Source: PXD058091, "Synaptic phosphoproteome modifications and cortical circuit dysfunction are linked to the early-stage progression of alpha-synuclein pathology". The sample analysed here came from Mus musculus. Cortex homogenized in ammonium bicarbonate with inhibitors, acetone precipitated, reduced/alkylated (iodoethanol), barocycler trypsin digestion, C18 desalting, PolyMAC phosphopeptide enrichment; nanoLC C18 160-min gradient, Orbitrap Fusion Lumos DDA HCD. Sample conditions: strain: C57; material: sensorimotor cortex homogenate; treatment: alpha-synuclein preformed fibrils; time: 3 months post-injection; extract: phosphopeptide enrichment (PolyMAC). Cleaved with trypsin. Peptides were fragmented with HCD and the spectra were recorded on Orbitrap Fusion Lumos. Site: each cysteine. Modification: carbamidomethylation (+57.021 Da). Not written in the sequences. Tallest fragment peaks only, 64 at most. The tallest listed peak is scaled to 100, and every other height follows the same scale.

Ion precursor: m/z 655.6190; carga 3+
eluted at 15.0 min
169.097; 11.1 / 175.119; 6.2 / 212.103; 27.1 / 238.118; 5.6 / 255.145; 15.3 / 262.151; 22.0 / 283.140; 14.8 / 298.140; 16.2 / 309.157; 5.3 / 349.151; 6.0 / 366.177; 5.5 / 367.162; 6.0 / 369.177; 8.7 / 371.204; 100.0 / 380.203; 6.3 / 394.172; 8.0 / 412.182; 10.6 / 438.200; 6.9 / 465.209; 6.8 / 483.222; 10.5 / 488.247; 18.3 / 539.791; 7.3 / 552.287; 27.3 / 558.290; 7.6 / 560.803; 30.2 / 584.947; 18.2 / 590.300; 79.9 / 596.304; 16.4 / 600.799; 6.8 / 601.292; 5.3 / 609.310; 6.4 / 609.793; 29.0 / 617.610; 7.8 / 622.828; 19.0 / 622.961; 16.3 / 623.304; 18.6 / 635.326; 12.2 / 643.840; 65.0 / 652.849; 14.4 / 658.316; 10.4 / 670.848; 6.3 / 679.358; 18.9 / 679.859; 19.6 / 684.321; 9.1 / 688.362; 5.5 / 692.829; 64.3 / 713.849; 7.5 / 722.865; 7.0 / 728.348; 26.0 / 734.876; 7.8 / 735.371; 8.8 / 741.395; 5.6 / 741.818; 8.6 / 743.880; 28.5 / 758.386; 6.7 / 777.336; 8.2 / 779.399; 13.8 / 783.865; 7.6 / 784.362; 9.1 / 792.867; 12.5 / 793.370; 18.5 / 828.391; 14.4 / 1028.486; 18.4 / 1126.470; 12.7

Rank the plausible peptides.
GGPAEAPS(+79.97)PRGS(+79.97)PRPESR (prob. 0.99)

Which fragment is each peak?
m/z 169.10: int(PA)
m/z 175.12: y_1
m/z 212.10: b_3
m/z 255.15: a_4
m/z 262.15: y_2
m/z 283.14: b_4
m/z 298.14: int(PAE)
m/z 369.18: int(PAEA)
m/z 371.20: y_6²⁺
m/z 394.17: b_5-H2O
m/z 412.18: b_5
m/z 465.21: b_6-H2O
m/z 483.22: b_6
m/z 488.25: y_4
m/z 560.80: y_10-H3PO4²⁺
m/z 609.79: y_10²⁺
m/z 622.96: precursor-H3PO4³⁺
m/z 692.83: y_12-H3PO4²⁺
m/z 728.35: y_13-H3PO4²⁺
m/z 741.40: y_6
m/z 741.82: y_12²⁺
m/z 777.34: y_13²⁺
m/z 792.87: y_14-H3PO4²⁺
m/z 793.37: y_14-H3PO4²⁺ iso1
m/z 828.39: y_15-H3PO4²⁺
m/z 1126.47: b_12-H3PO4

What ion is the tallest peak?
m/z 371.204, ion y_6²⁺, the last 6 residues (PRPESR), charge 2+.